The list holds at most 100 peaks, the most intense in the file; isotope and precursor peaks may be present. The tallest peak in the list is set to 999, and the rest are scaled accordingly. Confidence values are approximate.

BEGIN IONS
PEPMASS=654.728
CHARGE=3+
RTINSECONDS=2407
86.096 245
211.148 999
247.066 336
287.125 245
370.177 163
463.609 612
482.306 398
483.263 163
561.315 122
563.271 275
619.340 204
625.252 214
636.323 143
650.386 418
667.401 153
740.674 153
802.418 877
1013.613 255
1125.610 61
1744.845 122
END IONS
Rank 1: not identified
Neutral mass: 1961.162 Da

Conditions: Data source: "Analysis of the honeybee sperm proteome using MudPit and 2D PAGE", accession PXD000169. Sample: Apis mellifera. Semen from mature males pooled, sperm pelleted by repeated centrifugation in Hayes solution; trypsin digestion; MudPIT: strong cation exchange then C18 reverse-phase HPLC on Agilent QTOF; 2D PAGE spots on C18 with Agilent ion trap. The sample: material: sperm; time: adult male, 2-3 weeks after emergence; method: MudPIT, strong cation exchange then C18, Agilent QTOF. Enzyme used for proteolysis: trypsin.